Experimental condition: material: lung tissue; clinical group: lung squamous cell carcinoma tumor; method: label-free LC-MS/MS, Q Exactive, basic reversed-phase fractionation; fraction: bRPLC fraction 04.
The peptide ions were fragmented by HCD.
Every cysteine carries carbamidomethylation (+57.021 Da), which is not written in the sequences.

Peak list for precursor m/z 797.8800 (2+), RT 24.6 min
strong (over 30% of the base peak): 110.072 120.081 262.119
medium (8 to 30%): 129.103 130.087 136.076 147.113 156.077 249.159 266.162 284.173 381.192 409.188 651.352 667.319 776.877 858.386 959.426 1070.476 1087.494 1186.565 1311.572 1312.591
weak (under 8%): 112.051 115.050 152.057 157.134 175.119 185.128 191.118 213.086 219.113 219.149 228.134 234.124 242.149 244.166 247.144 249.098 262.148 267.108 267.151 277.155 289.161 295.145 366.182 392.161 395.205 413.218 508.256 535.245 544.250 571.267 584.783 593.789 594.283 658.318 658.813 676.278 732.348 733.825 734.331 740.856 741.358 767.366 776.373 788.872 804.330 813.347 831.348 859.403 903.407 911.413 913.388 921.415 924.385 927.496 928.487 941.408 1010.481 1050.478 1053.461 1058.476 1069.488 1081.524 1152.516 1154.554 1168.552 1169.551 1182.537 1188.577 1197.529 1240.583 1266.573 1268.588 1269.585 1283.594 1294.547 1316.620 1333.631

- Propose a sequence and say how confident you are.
  (carb)-AFFVQTCREEHK (90%)

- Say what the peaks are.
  [(120.081, "immonium F"), (262.119, "b2"), (110.072, "immonium H"), (409.188, "b3"), (1087.494, "y8"), (129.103, "y1-H2O"), (1186.565, "y9"), (284.173, "y2"), (147.113, "y1"), (1311.572, "b10"), (266.162, "y2-H2O"), (130.087, "y1-NH3"), (1070.476, "y8-NH3"), (667.319, "y10^2+"), (381.192, "a3"), (858.386, "y6"), (295.145, "int. FF"), (1333.631, "y10"), (219.149, "int. FV-CO"), (1069.488, "y8-H2O"), (267.151, "int. FF-CO"), (1169.551, "y9-H2O M+1"), (1168.552, "y9-H2O"), (788.872, "parent-H2O^2+"), (115.050, "b1"), (658.813, "y10-NH3^2+"), (593.789, "y9^2+"), (234.124, "a2"), (267.108, "int. EH"), (584.783, "y9-H2O^2+"), (740.856, "y11^2+"), (535.245, "y8-H2O^2+"), (249.098, "int. EH-H2O"), (247.144, "int. FV"), (732.348, "y11-NH3^2+"), (508.256, "b4"), (395.205, "y3-H2O"), (658.318, "y10-H2O^2+"), (413.218, "y3"), (1316.620, "y10-NH3"), (1294.547, "b10-NH3"), (228.134, "int. VQ"), (544.250, "y8^2+"), (1182.537, "b9")]

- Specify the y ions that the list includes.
  y1, y2, y3, y6, y8, y9, y10 and y11.

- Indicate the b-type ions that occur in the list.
  b1, b2, b3, b4, b9 and b10.

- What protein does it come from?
  High mobility group protein B1 (HMGB1, P09429), residues 17 to 28 (other genes whose proteins hold it: 3).